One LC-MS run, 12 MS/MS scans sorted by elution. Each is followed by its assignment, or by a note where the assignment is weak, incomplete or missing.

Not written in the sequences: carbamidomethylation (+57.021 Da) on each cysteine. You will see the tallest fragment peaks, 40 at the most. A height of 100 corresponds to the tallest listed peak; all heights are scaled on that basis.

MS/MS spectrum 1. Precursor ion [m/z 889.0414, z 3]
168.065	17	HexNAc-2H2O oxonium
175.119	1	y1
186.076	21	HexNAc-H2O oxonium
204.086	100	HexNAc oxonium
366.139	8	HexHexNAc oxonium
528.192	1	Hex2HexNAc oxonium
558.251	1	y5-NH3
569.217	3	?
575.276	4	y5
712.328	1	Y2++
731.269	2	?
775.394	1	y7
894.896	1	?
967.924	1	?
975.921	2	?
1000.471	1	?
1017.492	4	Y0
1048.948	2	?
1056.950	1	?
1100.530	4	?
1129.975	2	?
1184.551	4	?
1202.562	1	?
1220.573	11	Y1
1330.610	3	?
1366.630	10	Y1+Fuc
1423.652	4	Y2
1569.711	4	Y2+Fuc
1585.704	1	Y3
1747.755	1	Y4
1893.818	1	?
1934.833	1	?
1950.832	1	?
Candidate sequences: {"N(+1647.61)QSLPSSER": "90%"}
Measured neutral mass: 2664.102 Da

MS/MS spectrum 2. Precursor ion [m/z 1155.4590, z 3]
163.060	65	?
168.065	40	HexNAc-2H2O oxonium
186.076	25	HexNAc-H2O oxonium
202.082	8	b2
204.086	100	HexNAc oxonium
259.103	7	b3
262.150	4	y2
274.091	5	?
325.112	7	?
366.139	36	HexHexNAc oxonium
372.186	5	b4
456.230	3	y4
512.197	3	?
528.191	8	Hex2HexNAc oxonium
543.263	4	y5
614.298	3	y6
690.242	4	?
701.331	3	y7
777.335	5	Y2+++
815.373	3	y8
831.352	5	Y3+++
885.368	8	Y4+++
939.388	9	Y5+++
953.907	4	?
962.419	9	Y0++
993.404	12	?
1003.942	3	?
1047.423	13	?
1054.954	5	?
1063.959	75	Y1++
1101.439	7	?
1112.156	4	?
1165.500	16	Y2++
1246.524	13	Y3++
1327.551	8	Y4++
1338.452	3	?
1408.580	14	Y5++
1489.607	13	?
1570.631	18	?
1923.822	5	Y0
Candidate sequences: {"NSGLYTCQANNSASGHSR with an N-glycan of about 1541 Da, composition not settled": "90%"}
Measured neutral mass: 3463.355 Da

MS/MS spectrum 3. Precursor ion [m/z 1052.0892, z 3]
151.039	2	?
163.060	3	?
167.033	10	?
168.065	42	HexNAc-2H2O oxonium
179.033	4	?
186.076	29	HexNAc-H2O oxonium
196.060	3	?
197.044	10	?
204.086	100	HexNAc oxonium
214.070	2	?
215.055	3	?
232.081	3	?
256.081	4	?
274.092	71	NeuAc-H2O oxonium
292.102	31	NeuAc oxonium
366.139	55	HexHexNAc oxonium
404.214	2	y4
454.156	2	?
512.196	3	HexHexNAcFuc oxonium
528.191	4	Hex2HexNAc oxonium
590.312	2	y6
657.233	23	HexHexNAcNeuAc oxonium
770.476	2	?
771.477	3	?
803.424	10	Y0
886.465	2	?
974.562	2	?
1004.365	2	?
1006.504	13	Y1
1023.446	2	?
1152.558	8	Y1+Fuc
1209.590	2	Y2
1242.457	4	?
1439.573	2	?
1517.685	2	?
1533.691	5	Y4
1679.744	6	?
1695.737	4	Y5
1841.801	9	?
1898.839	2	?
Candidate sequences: {"N(+2350.83)VSVAEGK": "90%"}
Measured neutral mass: 3153.246 Da

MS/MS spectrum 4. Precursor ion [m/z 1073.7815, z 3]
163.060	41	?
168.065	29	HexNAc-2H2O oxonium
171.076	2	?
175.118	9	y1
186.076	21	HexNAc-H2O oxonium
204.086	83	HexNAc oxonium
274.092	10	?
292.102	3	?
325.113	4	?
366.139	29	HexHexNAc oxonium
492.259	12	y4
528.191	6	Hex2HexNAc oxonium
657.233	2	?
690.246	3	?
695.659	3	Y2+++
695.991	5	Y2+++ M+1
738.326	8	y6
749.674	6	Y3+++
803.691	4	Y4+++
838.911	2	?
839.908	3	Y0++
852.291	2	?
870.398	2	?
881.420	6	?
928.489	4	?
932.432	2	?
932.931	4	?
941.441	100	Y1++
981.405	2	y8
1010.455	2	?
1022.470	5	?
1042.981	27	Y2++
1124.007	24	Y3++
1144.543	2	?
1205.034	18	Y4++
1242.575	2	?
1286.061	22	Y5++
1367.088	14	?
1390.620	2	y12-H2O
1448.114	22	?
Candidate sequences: {"RNQSLVQDMDSMVR carrying about 1541 Da of N-glycan of unsettled composition": "90%"}
Measured neutral mass: 3218.323 Da

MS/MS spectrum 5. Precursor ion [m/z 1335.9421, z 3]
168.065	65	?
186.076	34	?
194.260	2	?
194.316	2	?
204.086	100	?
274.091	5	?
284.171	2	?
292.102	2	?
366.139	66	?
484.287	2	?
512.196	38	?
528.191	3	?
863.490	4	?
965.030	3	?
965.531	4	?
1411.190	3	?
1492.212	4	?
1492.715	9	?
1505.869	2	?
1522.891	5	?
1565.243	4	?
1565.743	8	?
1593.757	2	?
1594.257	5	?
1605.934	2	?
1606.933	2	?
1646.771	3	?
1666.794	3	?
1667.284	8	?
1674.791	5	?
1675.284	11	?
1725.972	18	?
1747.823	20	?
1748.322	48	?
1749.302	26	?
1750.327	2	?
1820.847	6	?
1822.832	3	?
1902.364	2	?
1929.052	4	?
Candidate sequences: unknown
Measured neutral mass: 4004.804 Da

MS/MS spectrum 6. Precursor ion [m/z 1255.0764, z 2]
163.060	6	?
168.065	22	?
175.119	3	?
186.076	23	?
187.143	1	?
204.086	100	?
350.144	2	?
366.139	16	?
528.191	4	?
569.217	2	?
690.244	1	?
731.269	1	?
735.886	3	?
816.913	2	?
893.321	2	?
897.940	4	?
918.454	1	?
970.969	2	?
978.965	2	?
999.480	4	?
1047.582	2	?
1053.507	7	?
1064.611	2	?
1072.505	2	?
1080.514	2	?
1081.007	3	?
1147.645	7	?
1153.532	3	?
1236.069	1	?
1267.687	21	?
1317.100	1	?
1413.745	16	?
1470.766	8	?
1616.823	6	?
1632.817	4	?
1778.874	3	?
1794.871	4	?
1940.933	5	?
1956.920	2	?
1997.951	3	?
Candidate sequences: none found
Measured neutral mass: 2508.138 Da

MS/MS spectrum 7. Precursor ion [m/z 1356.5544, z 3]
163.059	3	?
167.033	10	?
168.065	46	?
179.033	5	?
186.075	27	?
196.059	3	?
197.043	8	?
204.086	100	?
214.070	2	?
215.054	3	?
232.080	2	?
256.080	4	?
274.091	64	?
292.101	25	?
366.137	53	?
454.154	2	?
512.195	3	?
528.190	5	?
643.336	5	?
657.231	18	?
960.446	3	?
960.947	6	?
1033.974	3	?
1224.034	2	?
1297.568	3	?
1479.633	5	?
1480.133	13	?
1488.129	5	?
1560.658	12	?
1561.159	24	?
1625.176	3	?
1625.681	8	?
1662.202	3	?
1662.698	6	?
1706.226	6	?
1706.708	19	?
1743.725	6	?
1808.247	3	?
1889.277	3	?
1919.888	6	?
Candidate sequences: unknown
Measured neutral mass: 4066.641 Da

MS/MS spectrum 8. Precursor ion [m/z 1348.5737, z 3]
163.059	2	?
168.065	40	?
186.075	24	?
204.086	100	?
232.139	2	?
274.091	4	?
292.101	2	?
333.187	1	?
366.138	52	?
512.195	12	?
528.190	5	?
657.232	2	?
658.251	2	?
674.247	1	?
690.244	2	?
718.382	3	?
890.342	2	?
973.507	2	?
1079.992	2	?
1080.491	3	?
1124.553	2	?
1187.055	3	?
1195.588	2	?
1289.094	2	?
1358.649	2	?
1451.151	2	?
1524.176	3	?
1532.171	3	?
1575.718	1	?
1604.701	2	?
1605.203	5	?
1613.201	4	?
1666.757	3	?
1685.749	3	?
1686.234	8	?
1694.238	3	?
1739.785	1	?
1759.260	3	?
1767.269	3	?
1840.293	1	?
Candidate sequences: unassigned
Measured neutral mass: 4042.699 Da

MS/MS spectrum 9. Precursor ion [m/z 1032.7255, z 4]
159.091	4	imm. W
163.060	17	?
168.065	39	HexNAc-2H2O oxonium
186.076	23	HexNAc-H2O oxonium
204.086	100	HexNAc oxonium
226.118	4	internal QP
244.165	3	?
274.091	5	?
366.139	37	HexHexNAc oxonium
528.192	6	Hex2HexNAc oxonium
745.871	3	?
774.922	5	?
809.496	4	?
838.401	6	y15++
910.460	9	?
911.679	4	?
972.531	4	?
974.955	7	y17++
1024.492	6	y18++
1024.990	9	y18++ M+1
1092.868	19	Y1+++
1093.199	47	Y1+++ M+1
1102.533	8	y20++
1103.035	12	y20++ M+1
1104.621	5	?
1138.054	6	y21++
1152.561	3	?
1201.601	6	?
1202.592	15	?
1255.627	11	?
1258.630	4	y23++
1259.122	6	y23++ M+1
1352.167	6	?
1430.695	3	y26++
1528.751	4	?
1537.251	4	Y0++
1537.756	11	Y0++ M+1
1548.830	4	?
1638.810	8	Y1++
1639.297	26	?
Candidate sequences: {"VNGTWLQAGVVSWGEGCAQPNRPGIYTR plus an N-glycan near 1054 Da; its composition is open": "90%"}
Measured neutral mass: 4126.873 Da

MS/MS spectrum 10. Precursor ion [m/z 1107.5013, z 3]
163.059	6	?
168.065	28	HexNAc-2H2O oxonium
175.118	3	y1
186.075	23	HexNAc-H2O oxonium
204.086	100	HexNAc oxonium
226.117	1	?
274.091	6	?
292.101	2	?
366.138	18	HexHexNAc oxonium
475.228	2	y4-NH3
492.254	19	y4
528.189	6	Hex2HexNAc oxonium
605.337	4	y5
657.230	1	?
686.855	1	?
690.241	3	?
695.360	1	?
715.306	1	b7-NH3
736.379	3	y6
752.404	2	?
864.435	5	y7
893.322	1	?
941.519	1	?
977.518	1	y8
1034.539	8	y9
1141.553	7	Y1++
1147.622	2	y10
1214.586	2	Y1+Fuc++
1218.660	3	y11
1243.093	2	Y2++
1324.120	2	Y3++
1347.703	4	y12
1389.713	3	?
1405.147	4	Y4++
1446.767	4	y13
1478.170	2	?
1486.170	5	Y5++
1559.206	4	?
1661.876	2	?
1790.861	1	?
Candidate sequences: {"AMNTSQVEALGIQMLPGYR, glycosylated (about 1241 Da of glycan, composition uncertain)": "90%"}
Measured neutral mass: 3319.482 Da

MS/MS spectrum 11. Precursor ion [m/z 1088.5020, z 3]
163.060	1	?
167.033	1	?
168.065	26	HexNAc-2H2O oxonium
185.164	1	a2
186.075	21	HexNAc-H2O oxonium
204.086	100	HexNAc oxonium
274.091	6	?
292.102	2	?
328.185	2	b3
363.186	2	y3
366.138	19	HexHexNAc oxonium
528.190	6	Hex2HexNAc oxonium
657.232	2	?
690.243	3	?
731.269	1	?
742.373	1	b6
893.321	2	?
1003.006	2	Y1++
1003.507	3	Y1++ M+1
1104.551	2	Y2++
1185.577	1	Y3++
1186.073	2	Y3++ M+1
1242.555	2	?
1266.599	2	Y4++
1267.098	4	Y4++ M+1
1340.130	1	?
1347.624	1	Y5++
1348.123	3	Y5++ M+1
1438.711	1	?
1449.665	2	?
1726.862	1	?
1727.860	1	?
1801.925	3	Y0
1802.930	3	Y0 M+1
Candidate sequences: {"VIDLWDLAQSANLTDK carrying about 1461 Da of N-glycan of unsettled composition, taking the precursor as the M+1 isotope peak": "90%"}
Measured neutral mass: 3262.484 Da

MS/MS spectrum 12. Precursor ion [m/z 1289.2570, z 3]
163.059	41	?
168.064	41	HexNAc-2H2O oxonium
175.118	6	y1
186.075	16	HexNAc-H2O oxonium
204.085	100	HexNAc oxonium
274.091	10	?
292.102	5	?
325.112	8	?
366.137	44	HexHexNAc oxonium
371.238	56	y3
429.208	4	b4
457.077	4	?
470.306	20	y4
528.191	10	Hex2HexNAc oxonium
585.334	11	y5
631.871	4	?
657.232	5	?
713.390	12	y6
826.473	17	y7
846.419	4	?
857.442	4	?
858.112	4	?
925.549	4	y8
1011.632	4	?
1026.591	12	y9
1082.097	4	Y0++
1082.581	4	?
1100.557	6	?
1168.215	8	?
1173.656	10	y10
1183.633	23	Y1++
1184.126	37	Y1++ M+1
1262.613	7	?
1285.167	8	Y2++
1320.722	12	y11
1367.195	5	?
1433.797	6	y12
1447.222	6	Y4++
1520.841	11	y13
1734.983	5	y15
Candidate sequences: {"VSNQTLSLFFTVLQDVPVR carrying about 1703 Da of N-glycan of unsettled composition": "90%"}
Measured neutral mass: 3864.749 Da

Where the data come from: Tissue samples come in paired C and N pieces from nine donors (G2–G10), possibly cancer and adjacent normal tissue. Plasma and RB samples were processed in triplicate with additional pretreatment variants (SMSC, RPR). Cleaved with trypsin. Fragmented by HCD.